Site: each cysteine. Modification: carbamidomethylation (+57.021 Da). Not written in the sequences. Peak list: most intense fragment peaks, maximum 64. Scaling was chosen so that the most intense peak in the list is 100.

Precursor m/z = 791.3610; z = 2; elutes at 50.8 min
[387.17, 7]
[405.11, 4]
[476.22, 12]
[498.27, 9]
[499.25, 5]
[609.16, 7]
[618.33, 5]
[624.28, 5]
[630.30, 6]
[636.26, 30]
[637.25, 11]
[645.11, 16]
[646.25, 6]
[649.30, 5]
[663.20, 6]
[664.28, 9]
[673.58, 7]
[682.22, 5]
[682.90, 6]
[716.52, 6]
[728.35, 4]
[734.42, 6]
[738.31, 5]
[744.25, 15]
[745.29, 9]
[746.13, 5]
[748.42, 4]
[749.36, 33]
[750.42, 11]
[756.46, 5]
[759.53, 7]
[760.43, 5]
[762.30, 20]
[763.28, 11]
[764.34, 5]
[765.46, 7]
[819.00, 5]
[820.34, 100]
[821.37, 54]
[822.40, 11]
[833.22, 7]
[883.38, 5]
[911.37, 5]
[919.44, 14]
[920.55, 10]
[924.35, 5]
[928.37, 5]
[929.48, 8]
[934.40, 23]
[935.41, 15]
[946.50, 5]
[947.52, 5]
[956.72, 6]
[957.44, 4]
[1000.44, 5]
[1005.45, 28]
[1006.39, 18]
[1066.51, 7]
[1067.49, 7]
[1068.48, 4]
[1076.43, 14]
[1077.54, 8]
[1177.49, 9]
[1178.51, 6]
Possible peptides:
1. MSWTAANALCAETR | firm
PTMs: only the fixed ones; Elemental formula: C65H104N20O22S2; Theoretical neutral mass: 1580.7075 Da; Error: -0.1 ppm; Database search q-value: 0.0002; Neutral mass: 1580.707 Da; Residues whose order the peaks leave open: M1-T4, A11-R14
What each peak is:
ion	m/z
y4	476.22
y5	636.26
y6	749.36
y7	820.34
y8	934.40
y9	1005.45
y10	1076.43
b7	762.30
b9	946.50
y5-18	618.33
b6-18	630.30
b7-18	744.25
b9-18	928.37
b9-17	929.48
y11 or b11	1177.49
y5+i	637.25
y6+i	750.42
b7+i	763.28
y7+i	821.37
y8+i	935.41
y9+i	1006.39
y10+i	1077.54

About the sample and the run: organism=Trypanosoma cruzi Dm28c. Recorded for this sample: strain: Dm28c; genotype: wild type. Proteolysis: trypsin. The spectra were recorded on LTQ Orbitrap XL ETD. MS2 resolution: low (0.5 m/z tolerance).